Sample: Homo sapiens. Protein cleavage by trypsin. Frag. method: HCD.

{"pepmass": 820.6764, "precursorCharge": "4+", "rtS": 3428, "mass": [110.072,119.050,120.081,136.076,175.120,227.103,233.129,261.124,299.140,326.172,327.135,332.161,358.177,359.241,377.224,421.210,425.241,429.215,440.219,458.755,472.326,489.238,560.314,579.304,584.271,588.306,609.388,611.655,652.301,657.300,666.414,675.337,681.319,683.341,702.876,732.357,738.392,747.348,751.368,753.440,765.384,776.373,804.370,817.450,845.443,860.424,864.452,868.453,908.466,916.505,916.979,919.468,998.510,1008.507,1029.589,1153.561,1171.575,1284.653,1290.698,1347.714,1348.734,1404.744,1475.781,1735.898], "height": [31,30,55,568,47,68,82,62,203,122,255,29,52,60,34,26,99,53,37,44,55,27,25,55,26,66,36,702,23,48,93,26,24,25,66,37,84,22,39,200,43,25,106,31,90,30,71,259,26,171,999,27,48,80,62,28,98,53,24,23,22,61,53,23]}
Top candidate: YYIPEVVYSGLYPPYAGGGGFLYSGHLALR [fairly high]
PTMs: none; Chemical formula: C159H223N35O41; Mass error: +9.9 ppm; Species: Homo sapiens; Measured neutral mass: 3278.676 Da
Labelled peaks:
m/z 175.120: y1
m/z 359.241: y3
m/z 472.326: y4
m/z 609.388: y5
m/z 753.440: y7
m/z 377.224: y7++
m/z 916.505: y8
m/z 458.755: y8++
m/z 1029.589: y9
m/z 1290.698: y12
m/z 1347.714: y13
m/z 1404.744: y14
m/z 702.876: y14++
m/z 1475.781: y15
m/z 738.392: y15++
m/z 1735.898: y17
m/z 868.453: y17++
m/z 579.304: y17+++
m/z 916.979: y18++
m/z 611.655: y18+++
m/z 998.510: y19++
m/z 327.135: b2
m/z 440.219: b3
m/z 765.384: b6
m/z 864.452: b7
m/z 1171.575: b10
m/z 1284.653: b11
m/z 908.466: y18-NH3++
m/z 1153.561: b10-H2O
m/z 299.140: a2
m/z 227.103: int PE
m/z 233.129: int YP-CO
m/z 261.124: int YP
m/z 326.172: int PEV
m/z 332.161: int PYA
m/z 358.177: int YPP
m/z 421.210: int YSGL
m/z 425.241: int PEVV
m/z 429.215: int PPYA
m/z 588.306: int PEVVY
m/z 675.337: int PEVVYS
m/z 110.072: Imm-H
m/z 120.081: Imm-F
m/z 136.076: Imm-Y